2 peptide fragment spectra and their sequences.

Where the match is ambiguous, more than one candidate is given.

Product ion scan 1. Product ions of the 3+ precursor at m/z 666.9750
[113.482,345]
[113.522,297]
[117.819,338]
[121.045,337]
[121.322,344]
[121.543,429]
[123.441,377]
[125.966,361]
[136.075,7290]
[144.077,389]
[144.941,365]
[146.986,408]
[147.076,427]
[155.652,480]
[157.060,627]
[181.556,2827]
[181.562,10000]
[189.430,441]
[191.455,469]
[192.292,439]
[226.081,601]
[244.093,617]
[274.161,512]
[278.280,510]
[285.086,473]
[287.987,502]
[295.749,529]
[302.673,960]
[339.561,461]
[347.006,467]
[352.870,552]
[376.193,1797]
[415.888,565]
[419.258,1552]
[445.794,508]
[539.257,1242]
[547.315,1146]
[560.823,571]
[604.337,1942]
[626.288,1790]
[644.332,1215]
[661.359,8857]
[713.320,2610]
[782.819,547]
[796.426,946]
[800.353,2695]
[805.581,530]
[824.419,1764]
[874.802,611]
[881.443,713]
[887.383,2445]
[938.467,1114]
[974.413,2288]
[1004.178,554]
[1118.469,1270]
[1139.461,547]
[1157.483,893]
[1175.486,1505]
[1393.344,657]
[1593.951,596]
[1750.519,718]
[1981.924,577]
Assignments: 136.075 [imm Y] | 376.193 [y4] | 419.258 [b1] | 539.257 [y5] | 547.315 [b2] | 604.337 [b3] | 626.288 [y6] | 644.332 [b4-NH3] | 661.359 [b4] | 713.320 [y7] | 796.426 [a5] | 800.353 [y8] | 824.419 [b5] | 881.443 [b6] | 887.383 [y9] | 938.467 [b7] | 974.413 [y10] | 1118.469 [y12] | 1157.483 [y13-H2O] | 1175.486 [y13]
Ranking:
1. (tmtpro)-NQGGYGGSSSSSSYGSGR, probability 99%
Modifications: a TMTpro tag on the N-terminus
Formula: C74[13C]7H124N24[15N]2O33
Intensity explained: 58%
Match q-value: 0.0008

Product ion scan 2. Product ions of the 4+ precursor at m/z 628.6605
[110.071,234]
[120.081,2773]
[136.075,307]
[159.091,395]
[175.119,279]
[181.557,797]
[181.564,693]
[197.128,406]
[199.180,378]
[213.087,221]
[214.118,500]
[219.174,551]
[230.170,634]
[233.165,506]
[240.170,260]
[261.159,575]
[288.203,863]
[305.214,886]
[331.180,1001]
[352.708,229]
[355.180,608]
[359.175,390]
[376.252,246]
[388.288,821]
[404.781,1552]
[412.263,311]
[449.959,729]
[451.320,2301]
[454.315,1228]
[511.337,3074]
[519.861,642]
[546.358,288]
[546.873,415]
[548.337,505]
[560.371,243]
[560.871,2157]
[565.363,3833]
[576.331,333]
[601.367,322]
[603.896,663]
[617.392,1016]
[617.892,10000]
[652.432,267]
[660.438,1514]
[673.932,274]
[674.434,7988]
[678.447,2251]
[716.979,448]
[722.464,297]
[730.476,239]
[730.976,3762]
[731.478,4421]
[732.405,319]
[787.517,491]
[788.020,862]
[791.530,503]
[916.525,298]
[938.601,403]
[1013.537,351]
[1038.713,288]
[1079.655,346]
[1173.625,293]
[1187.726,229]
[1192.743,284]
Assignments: 120.081 [imm F] | 214.118 [int VN] | 233.165 [int IF-CO] | 261.159 [int IF] | 305.214 [tag ion] | 376.252 [b1] | 404.781 [b2^2] | 451.320 [y1] | 454.315 [b3^2] | 511.337 [b4^2] | 548.337 [y2-NH3] | 560.871 [b5^2] | 565.363 [y2] | 617.892 [b6^2] | 660.438 [y3-H2O] | 674.434 [b7^2] | 678.447 [y3] | 722.464 [b8-NH3^2] | 730.976 [b8^2] | 731.478 [b8^2 M+1] | 787.517 [b9^2] | 788.020 [b9^2 M+1] | 791.530 [y4] | 938.601 [y5]
Ranking:
1. (tmtpro)-AK(tmtpro)VNVNLLIFLLNK(tmtpro), probability 99%
Modifications: a TMTpro tag on the N-terminus, a TMTpro tag on K2 and a TMTpro tag on K14
Formula: C100[13C]21H206N22[15N]6O27
Intensity explained: 75%
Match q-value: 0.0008

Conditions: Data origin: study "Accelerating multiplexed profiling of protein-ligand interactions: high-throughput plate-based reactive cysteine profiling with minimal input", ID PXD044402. The analysed material came from Homo sapiens. The study develops a plate-based, low-input, 18-plex TMT reactive cysteine profiling platform and uses it to screen electrophile libraries and covalent drugs for cysteine engagement in native human cell proteomes. Compound-treated lysates are labelled with a desthiobiotin iodoacetamide probe, multiplexed with TMT, enriched on streptavidin and analysed by LC-MS/MS. HEK293T lysate (10–20 µg) treated with compounds (50 µM, 1 h), DBIA probe labelling, SP3 one-pot digestion (Lys-C/trypsin), TMT 18-plex labelling, streptavidin enrichment of probe-labelled cysteine peptides, fractionation, Orbitrap Eclipse LC-MS/MS. The sample: strain: HEK293T; material: cell lysate; extract: DBIA-labelled cysteine peptides, streptavidin enrichment. The proteins underwent trypsin digestion. Measured on Orbitrap Eclipse (HCD).